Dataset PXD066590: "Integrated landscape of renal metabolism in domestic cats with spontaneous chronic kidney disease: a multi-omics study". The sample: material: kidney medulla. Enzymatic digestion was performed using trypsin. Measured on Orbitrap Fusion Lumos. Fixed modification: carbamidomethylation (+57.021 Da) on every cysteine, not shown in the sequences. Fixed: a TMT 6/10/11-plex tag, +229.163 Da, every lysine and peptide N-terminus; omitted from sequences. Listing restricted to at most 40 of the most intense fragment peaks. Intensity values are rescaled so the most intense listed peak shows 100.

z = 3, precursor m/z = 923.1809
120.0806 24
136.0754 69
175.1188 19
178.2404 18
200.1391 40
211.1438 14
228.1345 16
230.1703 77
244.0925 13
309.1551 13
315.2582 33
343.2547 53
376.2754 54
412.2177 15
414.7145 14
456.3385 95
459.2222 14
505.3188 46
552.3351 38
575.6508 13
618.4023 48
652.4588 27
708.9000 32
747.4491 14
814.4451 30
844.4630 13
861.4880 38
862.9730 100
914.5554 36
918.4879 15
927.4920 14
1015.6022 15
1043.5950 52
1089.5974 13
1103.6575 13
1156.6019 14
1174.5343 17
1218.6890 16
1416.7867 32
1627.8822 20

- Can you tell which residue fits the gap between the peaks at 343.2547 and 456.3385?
  Gap of 113.0838 observed, consistent with residue mass 113.0841 for leucine or isoleucine (L/I).

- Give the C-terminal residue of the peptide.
  That is arginine (R).

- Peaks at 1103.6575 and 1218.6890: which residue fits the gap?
  The distance between the peaks is 115.0315, which fits the residue mass of aspartate (D), 115.0269.

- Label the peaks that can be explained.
  y1+ +R (175.12), y7+ (1103.66), y7++ (552.34), y8+ +D (1218.69), y10+ +PT (1416.79), y10++ (708.90), y12+ +PN (1627.88), y12++ (814.45), y13++ +P (862.97), y14++ +E (927.49), y18++ (1156.60), b1+ +I (343.25), b2+ +L (456.34), b4+ +PV (652.46), b6+ +FD (914.56), b7+ +E (1043.60), y14-H2O++ (918.49), a1+ (315.26), a7+ (1015.60), int. LP (211.14), int. PPN (309.16), int. PVFD (459.22), immonium F (120.08), tag ion (230.17)

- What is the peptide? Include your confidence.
    ILPVFDEPPNPTDVEETLKR - almost certain, 99%

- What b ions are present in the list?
  b1, b2, b4, b6 and b7.